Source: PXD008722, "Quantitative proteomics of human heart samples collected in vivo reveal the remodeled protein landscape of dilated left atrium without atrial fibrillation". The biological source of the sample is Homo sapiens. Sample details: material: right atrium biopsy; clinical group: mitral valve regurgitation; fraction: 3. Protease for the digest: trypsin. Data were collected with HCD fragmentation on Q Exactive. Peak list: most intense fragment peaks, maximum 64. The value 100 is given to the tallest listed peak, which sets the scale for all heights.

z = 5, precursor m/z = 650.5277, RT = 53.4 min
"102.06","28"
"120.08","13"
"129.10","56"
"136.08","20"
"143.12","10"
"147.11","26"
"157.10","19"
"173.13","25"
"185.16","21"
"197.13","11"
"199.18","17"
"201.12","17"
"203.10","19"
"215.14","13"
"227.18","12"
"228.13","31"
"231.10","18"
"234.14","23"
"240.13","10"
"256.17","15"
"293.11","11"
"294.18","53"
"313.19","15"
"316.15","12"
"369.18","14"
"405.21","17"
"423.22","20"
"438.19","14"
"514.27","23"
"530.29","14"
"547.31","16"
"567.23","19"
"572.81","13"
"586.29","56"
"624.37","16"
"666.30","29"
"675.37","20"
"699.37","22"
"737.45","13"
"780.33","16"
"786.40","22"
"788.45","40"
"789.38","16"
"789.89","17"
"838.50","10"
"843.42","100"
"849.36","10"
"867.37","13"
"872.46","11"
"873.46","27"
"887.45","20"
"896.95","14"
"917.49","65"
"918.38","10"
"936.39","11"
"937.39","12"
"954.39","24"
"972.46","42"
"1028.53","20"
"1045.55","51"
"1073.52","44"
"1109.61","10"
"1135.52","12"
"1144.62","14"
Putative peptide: NWHEVNSSPSKPTILTVDGLTEGSLYEFK
Probability correct: 0.99
Modifications: none
Calculated monoisotopic mass: 3247.6037 Da
Precursor mass error: -0.5 ppm
Bond coverage: 14 of 28
From protein: Myomesin-2 (MYOM2, P54296)
Residues: 756-784
Residues the ladder does not order: N1-H3, N6-S7, S8-I14, L15-L20
Peak identities: 102.06 [imm. E] | 120.08 [imm. F] | 129.10 [y1-H2O] | 136.08 [imm. Y] | 147.11 [y1] | 173.13 [int(TV-CO)] | 197.13 [int(TI-H2O)] | 199.18 [int(IL-CO)] | 201.12 [int(TV)] | 203.10 [int(TE-CO)] | 215.14 [int(TI)] | 227.18 [int(IL)] | 231.10 [int(TE)] | 293.11 [int(YE)] | 294.18 [y2] | 313.19 [int(PSK)] | 316.15 [int(TVD)] | 405.21 [y3-H2O] | 423.22 [y3] | 438.19 [b3] | 567.23 [b4] | 586.29 [y4] | 624.37 [int(PSKPTI)] | 666.30 [b5] | 699.37 [y5] | 786.40 [y6] | 789.38 [b14++] | 789.89 [b14++ iso1] | 843.42 [y7] | 849.36 [b7-H2O] | 867.37 [b7] | 887.45 [b16-H2O++] | 936.39 [b8-H2O] | 937.39 [b8-NH3] | 972.46 [y8] | 1073.52 [y9]